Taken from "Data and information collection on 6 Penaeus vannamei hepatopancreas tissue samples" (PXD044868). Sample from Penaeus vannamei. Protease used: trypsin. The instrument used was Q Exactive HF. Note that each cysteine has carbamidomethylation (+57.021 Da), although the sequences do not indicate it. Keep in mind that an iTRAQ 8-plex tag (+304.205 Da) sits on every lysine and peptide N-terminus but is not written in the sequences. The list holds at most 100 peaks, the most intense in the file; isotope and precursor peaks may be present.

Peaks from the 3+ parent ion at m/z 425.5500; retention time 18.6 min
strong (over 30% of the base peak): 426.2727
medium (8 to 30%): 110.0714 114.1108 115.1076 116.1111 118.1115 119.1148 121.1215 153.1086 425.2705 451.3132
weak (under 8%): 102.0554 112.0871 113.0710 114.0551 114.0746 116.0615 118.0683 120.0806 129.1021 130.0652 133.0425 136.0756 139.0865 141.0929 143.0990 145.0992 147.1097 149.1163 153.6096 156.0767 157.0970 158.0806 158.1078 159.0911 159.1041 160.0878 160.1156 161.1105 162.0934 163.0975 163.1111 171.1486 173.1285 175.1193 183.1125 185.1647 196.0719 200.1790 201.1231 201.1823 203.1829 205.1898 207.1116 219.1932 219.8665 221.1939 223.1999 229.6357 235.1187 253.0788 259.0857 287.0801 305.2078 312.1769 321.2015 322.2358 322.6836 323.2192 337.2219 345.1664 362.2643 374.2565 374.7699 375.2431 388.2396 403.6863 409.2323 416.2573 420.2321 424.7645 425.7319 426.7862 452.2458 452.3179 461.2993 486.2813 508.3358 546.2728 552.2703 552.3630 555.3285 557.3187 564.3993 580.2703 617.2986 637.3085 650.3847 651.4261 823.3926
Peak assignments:
110.07	imm H
119.11	reporter
118.11	reporter
116.11	reporter
121.12	reporter
115.11	reporter
114.11	reporter
175.12	y1
159.09	imm W
452.25	b1
637.31	y6
409.23	y3
823.39	y7
112.09	imm R-NH3
403.69	y7-NH3^2
312.18	y2
Sequence: M(ox)WGGNPHR (probable, 95%)
Chemical formula: C48[13C]7H83N18[15N]O14S
Monoisotopic mass: 1273.6293 Da
Precursor error: -0.9 ppm
Explained intensity: 26%
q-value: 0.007
Organism: Penaeus vannamei
Neutral mass: 1273.628 Da